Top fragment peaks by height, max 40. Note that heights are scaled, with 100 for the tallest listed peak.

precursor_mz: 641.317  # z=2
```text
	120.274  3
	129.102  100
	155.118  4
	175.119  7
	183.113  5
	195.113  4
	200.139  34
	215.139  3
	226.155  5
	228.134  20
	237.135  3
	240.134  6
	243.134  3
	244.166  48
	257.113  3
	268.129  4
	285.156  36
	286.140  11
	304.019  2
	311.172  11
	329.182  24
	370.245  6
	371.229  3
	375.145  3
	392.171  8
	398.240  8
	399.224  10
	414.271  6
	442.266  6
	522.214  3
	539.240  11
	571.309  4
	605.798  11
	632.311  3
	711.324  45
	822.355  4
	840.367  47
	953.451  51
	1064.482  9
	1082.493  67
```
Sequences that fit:
- AKELEATFGC(cam)R, 99%
Formula: C54H88N16O18S
Explained intensity: 57%
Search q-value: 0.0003
Order not fixed by the main ion series: A6-T7, G9-C10
Fragment annotation: 175.119 is y1, 183.113 is b2-NH3, 200.139 is b2, 215.139 is internal-EL-CO, 243.134 is internal-EL, 311.172 is b3-H2O, 329.182 is b3, 371.229 is internal-KEL, 375.145 is y3-NH3, 392.171 is y3, 414.271 is a4, 442.266 is b4, 522.214 is y4-NH3, 539.240 is y4, 571.309 is b5, 605.798 is y10^2, 632.311 is precursor-H2O^2, 711.324 is y6, 822.355 is y7-H2O, 840.367 is y7, 953.451 is y8, 1064.482 is y9-H2O, 1082.493 is y9

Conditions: Sample from Homo sapiens. Sample conditions: material: oocyte (single cell); time: germinal vesicle stage; treatment: none (immature). Digestion protease: trypsin. Precursors were fragmented using HCD; instrument: Q Exactive HF.